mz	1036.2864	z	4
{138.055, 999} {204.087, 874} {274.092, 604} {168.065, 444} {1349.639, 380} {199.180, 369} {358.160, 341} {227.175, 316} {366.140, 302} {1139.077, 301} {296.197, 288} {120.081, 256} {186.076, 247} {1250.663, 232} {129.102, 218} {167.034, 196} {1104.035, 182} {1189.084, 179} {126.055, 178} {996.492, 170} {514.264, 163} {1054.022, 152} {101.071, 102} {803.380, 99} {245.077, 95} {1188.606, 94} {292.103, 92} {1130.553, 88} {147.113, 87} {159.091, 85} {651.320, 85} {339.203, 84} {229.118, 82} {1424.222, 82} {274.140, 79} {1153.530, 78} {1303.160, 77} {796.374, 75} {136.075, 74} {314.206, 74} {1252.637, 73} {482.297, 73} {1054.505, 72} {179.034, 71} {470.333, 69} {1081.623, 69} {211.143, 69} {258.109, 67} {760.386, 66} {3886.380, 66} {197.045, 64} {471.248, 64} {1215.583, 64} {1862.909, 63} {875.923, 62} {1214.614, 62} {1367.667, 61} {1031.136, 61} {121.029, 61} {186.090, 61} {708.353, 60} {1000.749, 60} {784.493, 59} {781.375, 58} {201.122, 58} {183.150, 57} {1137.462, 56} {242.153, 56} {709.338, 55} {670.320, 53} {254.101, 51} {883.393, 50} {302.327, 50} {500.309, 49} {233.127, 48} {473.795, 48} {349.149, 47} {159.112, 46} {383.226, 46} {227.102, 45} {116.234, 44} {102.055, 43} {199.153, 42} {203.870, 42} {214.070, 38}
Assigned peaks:
y1 +K	147.113
y4 +GYF	514.264
y5 +H	651.320
y6 +G	708.353
y12	1349.639
y15++ +WSK	875.923
y17++ +LQ	996.492
y18++ +D	1054.022
y20++ +AV	1139.077
y21++ +V	1188.606
y32+++	1214.614
b2 +IL	227.175
b3 +S	314.206
b5 +VS	500.309
y1-H2O	129.102
y20-NH3++	1130.553
b3-H2O	296.197
b5-H2O	482.297
a2	199.180
internal SVS	274.140
internal PIQ	339.203
internal LED	358.160
internal LEDL	471.248
immonium Q	101.071
immonium E	102.055
immonium F	120.081
immonium Y	136.075
immonium W	159.091
Call: ILSVSPIQAEQELEDLVAVDLQWSKPTSENLGHGYFK at M+1 85%; ILSVSPIQAEQELEDLVAVDLQ(deam)WSKPTSENLGHGYFK 5%
A deamidated peptide is hard to tell from a heavier isotope of the unmodified one.
Molecular formula: C187H290N46O60 | Monoisotopic mass: 4140.1055 Da | Intensity explained: 37% | Cleavages seen: 13 of 36 | Observed mass: 4141.116 Da (M+1 peak)

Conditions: The sample was obtained from Homo sapiens. Experimental condition: material: cerebrospinal fluid; method: label-free nanoLC-MS/MS, Q Exactive DDA Top12. Fragmentation | HCD.